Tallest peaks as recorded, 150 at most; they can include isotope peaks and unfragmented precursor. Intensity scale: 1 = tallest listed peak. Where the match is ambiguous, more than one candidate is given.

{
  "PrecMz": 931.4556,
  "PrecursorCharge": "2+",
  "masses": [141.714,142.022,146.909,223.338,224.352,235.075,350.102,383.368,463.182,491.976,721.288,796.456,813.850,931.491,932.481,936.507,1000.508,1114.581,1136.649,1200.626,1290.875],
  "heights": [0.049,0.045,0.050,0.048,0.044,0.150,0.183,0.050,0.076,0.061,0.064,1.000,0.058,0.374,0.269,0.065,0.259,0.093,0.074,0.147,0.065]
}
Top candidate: M(ox)SDLAQSLGM(ox)PPGLDGLK
Posterior probability: 0.90
Alternatives: none
Modifications: oxidation on M1 and oxidation on M10
Elemental formula: C78H132N20O28S2
Calculated mass: 1860.8961 Da
Precursor error: +0.3 ppm
Matched intensity: 58%
Protein match: Nucleoid-associated protein At4g30620, chloroplastic (At4g30620, Q9M098)
Organism: Arabidopsis thaliana
Measured neutral mass: 1860.897 Da
Residues the ladder does not order: M1-S2, A5-Q6, S7-L8, G9-M10, P11-K18
Ions assigned:
796.46: y(8)
1000.51: y(10)
350.10: b(3)
235.08: b(2)
1200.63: y(12)
463.18: b(4)
936.51: y(10)-CH4SO

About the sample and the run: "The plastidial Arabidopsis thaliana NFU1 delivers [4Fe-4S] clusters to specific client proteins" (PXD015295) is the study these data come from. Taxon: Arabidopsis thaliana. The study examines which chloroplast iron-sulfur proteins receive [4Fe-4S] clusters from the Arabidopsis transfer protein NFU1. The sample: material: seedlings; time: 14 days; extract: anti-GFP co-immunoprecipitate. Proteins were proteolysed with trypsin. Spectra were acquired on Q Exactive. Multiply charged fragments may be listed at their singly charged m/z, since the data were charge-deconvoluted.